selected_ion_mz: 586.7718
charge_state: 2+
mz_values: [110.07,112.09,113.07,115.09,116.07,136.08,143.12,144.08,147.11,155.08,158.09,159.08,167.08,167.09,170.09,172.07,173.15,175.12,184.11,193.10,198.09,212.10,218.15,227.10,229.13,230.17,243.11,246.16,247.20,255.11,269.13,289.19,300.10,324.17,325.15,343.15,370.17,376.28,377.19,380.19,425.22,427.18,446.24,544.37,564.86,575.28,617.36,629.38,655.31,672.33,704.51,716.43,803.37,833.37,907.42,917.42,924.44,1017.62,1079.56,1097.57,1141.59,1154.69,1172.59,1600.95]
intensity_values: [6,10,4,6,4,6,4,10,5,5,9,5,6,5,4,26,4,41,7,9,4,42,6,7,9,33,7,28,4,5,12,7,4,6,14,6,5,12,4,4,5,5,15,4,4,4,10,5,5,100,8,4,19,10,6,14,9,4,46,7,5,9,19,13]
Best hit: TGPNMPEAEAR 99%
Modifications: none; Error: -0.1 ppm; Explained intensity: 40%; Bond coverage: 8 of 10; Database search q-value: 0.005; Protein: Chaperone SurA (surA, Q0KEA9); Position in protein: 356-366; Protein's organism: Cupriavidus necator; Observed mass: 1171.529 Da; Stretches of unproven order: T1-G2, A8-E9
Ion assignments:
112.09  imm. R-NH3
158.09  y1-NH3
159.08  b2
175.12  y1
229.13  y2-NH3
246.16  y2
269.13  internal-GPN
343.15  internal-PNM
370.17  b4
427.18  internal-PEAE
446.24  y4
575.28  y5
655.31  y6-NH3
672.33  y6
803.37  y7
917.42  y8

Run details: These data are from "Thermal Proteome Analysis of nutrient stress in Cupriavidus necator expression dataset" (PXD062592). The sample is from Cupriavidus necator H16. Sample details: strain: H16; material: cells. Enzyme used for proteolysis: trypsin. Instrument | Q Exactive. Peaks come from MaxQuant's processed lists, in which most multiply charged fragments are given as 1+.